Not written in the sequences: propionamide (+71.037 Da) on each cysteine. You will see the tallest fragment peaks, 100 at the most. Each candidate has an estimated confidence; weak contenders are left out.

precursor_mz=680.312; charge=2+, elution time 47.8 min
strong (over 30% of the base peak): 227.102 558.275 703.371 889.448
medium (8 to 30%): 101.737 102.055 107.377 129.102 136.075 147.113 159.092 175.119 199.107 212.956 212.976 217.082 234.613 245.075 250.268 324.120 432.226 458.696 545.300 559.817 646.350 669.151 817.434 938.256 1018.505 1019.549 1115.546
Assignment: EDPEWGTLQER
Confidence: 99%
Chemical formula: C58H86N16O22 | Monoisotopic mass: 1358.6103 Da | Share of listed intensity explained: 74% | Cleavages seen: 8 of 10 | Source protein: Endoplasmic reticulum aminopeptidase 2 (ERAP2, A6QPT7) | Location: 567-577 | Measured neutral mass: 1358.609 Da | Order not shown by the fragments: E1-D2, Q9-E10
Fragment annotation:
y1 175.119
y3 432.226
y4 545.300
y5 646.350
y6 703.371
y7 889.448
y8 1018.505
y9 1115.546
y9(2+) 558.275
b2 245.075
b3-H2O 324.120
a1 102.055
a2 217.082
internal PE-CO 199.107
internal PE 227.102
immonium W 159.092

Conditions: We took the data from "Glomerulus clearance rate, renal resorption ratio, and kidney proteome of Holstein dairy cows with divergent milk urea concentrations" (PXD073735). Material from Bos taurus was analysed. Recorded for this sample: strain: German Holstein; material: kidney cortex and medulla; medium: total mixed ration, 15% crude protein. The protein sample was treated with trypsin for digestion. Tandem mass spectra were obtained on Q Exactive HF.